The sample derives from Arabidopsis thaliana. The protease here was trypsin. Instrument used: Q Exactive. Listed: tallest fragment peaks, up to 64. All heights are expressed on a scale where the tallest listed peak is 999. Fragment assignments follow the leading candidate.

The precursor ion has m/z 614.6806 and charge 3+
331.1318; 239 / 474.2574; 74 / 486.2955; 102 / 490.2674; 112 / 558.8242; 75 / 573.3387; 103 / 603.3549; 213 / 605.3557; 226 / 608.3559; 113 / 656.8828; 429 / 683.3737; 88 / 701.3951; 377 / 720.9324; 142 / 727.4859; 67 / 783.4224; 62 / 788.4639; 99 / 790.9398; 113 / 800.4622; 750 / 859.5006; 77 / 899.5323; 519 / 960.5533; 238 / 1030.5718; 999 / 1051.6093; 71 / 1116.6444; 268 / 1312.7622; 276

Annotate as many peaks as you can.
y12²⁺ at 656.8828, y12 at 1312.7622, y10 at 1116.6444, y8 at 960.5533, y5 at 603.3549, y13²⁺ at 720.9324, b14²⁺ at 790.9398, y11²⁺ at 608.3559, y4 at 490.2674, y6 at 788.4639, y7 at 859.5006, y10²⁺ at 558.8242, b7 at 783.4224

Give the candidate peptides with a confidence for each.
SWQKPVGVTAK(cam)LIDSR, 90%

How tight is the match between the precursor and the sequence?
The error is +2.2 ppm relative to the theoretical m/z of 614.6793.

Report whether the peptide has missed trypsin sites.
No missed cleavages.

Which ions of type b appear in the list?
b7 and b14.